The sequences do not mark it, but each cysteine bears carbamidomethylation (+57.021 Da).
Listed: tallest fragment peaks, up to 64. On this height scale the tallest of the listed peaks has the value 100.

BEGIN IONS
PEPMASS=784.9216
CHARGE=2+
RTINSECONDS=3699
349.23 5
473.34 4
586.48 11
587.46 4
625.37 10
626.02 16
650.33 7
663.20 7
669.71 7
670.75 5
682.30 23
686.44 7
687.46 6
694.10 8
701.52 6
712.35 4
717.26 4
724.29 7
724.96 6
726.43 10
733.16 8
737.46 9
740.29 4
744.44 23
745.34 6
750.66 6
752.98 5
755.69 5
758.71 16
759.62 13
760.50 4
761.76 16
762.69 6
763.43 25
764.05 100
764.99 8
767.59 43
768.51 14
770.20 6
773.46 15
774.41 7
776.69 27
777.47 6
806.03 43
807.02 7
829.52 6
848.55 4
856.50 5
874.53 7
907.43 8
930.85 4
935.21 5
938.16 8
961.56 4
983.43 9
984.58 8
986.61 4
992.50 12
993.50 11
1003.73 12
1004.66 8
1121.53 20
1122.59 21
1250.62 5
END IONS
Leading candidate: [+43.0058]-YLKEYQDLLNVK
Reliability: 40%
Fragment annotation:
473.34  y4+
586.48  y5+
587.46  y5+ isotope
625.37  y10++
682.30  y11++
701.52  y6+
712.35  a5+
740.29  b5+
829.52  y7+
983.43  b7+
992.50  y8+
1121.53  y9+

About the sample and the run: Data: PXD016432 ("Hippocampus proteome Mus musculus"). This sample is of Mus musculus origin. Proteins were subjected to digestion with trypsin. Instrument used: Orbitrap Fusion ETD. Fragmentation used: CID. The fragment scans are low resolution (about ±0.5 m/z).